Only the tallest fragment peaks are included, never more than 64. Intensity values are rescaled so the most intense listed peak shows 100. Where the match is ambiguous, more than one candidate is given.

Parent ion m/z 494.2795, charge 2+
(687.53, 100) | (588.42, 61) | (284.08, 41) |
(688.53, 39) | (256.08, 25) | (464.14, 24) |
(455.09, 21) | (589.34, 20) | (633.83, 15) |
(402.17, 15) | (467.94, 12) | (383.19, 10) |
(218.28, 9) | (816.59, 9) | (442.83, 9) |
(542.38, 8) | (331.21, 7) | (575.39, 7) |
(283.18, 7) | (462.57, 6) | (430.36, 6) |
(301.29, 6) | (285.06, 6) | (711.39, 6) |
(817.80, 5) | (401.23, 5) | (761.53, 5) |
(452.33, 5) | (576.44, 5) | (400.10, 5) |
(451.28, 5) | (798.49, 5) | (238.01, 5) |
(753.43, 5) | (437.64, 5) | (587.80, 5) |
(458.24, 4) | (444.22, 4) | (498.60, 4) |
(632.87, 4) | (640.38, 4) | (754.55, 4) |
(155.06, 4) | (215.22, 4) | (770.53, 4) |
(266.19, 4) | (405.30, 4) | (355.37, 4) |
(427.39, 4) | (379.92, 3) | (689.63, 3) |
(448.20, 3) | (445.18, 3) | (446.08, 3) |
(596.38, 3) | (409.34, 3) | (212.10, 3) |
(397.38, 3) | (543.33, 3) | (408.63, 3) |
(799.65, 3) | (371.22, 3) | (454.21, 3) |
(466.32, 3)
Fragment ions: 218.28 y2, 283.18 b2-H2O, 301.29 b2, 383.19 b3-NH3, 588.42 y6, 589.34 y6+i, 640.38 b6-NH3, 687.53 y7, 688.53 y7+i, 753.43 b7-NH3, 770.53 b7, 816.59 y8
Assignment: K[+43.0058]EVDAAIAK (confidence 0.75) / [+43.0058]-KEVDAAIAK (confidence 0.15)
The peaks do not settle the modification site.
Observed mass: 986.544 Da

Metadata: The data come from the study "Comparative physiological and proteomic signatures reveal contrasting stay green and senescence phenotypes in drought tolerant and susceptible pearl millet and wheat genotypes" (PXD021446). The study covers Triticum aestivum and [Pennisetum] glaucum subsp. monodii. Recorded for this sample: extract: total protein, SDS-PAGE pre-fractionated, in-gel tryptic digest. enzyme=trypsin. Setup: LTQ Orbitrap Elite, CID. Fragment m/z values are accurate only to about 0.5.